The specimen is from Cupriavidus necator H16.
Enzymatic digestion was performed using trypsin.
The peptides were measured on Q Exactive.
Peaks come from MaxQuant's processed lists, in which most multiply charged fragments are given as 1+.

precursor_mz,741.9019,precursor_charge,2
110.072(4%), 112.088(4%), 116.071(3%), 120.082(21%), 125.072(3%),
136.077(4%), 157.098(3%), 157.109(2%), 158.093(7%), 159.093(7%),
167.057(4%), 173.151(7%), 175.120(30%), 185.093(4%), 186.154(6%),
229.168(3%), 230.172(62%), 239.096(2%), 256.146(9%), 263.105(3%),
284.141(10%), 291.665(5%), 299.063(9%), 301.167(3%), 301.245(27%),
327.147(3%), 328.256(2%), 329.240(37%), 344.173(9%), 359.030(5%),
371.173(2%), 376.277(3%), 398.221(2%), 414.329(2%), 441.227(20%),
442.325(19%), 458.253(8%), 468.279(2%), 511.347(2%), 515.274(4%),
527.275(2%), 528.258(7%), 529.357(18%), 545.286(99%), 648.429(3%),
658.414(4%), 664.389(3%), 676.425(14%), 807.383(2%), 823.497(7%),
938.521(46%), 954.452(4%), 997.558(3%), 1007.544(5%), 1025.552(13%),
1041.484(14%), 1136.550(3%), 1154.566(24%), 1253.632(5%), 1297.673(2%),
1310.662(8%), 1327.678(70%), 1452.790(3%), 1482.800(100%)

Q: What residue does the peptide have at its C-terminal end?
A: Arginine, R.

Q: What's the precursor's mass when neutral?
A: 1481.789 Da, where the mass equals 2 times (m/z − 1.00728).

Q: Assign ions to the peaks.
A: 1482.800 [p] | 545.286 [y4] | 230.172 [whole tag] | 938.521 [b6] | 329.240 [b1] | 175.120 [y1] | 301.245 [a1] | 1154.566 [y9] | 120.082 [F immonium] | 441.227 [y3-NH3] | 442.325 [b2] | 529.357 [b3] | 676.425 [b4] | 1041.484 [y8] | 1025.552 [b7] | 284.141 [PW internal] | 344.173 [y2-NH3] | 256.146 [PW-CO internal] | 458.253 [y3] | 159.093 [W immonium] | 528.258 [y4-NH3] | 158.093 [y1-NH3] | 823.497 [b5] | 1007.544 [b7-H2O] | 954.452 [y7] | 112.088 [R-NH3 immonium] | 185.093 [SP internal] | 658.414 [b4-H2O] | 263.105 [FD internal] | 648.429 [a4] | 997.558 [a7] | 157.098 [SP-CO internal] | 1136.550 [y9-H2O] | 371.173 [SPW internal] | 414.329 [a2] | 511.347 [b3-H2O] | 807.383 [y6] | 527.275 [y4-H2O] | 157.109 [y1-H2O]

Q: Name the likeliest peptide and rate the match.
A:
1. [TMT6plex]-VLSFFDSPWR - 0.99

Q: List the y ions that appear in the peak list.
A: y1, y3, y4, y6, y7, y8 and y9.

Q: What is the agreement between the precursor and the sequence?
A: Referenced to the computed m/z of 741.9008, the error is +1.5 ppm.

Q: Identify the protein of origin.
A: 3-hydroxyisobutyryl-CoA hydrolase (H16_A2291, Q0K9D4), residues 340 to 349.